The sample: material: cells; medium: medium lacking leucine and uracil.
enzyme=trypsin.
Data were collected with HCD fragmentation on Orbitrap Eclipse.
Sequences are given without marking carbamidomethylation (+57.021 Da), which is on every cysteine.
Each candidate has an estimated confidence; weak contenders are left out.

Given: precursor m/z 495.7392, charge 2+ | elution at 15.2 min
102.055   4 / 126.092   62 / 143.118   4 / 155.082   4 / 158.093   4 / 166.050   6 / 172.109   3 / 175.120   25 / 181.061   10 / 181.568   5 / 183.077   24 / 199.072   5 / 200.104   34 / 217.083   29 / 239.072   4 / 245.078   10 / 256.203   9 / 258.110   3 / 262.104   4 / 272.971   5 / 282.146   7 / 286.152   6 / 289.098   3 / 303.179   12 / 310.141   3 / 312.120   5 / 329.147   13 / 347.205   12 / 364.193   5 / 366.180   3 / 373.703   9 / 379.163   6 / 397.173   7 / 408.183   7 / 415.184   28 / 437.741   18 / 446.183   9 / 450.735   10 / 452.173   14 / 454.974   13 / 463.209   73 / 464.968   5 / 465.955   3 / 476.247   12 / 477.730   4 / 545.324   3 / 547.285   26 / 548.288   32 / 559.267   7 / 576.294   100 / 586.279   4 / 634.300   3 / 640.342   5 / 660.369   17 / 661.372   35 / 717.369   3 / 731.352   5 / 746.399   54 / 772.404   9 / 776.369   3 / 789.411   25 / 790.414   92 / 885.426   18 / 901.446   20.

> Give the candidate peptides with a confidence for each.
DEK[Acetyl]LCQR
Match probability: 0.99
Runners-up: none found

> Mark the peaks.
102.055: imm. E; 126.092: imm. K(ac)-NH3; 143.118: imm. K(ac); 158.093: y1-NH3; 175.120: y1; 217.083: a2; 245.078: b2; 286.152: y2-NH3; 303.179: y2; 373.703: y5²⁺; 397.173: b3-H2O; 415.184: b3; 446.183: y3-NH3; 463.209: y3; 559.267: y4-NH3; 576.294: y4; 746.399: y5

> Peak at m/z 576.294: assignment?
The annotation at m/z 576.294 is y4, which stands for the last 4 residues (LCQR), charge 1+.

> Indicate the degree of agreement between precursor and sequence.
From the calculated m/z, 495.7373, an error of +3.8 ppm follows.